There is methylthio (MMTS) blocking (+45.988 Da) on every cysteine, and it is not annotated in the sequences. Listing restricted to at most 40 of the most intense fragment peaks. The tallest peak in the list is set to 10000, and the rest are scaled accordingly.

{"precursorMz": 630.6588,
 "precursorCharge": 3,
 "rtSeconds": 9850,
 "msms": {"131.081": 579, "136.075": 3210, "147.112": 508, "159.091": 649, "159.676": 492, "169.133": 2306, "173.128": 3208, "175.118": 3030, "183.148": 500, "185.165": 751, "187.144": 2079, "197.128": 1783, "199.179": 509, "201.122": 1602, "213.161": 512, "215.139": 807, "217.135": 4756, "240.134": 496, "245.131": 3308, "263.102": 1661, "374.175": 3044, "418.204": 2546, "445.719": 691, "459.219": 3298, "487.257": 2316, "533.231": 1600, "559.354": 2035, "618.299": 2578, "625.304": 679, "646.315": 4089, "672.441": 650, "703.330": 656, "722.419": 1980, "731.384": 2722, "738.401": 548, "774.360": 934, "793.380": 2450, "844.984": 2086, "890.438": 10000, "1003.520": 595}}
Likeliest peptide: MSWQGIALLPFIDQDR 99%
Modified residues: none
Calculated monoisotopic mass: 1888.9506 Da
Matched intensity: 34%
Bonds covered: 8 of 15
Neutral mass: 1888.955 Da
Order not shown by the fragments: M1-A7, Q14-D15
Annotation:
| m/z | ion |
|---|---|
| 159.091 | imm(W) |
| 175.118 | y1 |
| 418.204 | y3 |
| 445.719 | y7++ |
| 533.231 | y4 |
| 646.315 | y5 |
| 774.360 | b7 |
| 793.380 | y6 |
| 890.438 | y7 |
| 1003.520 | y8 |

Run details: Origin (species): Saccharomyces cerevisiae. The proteins had been digested by trypsin. Instrument = Q Exactive.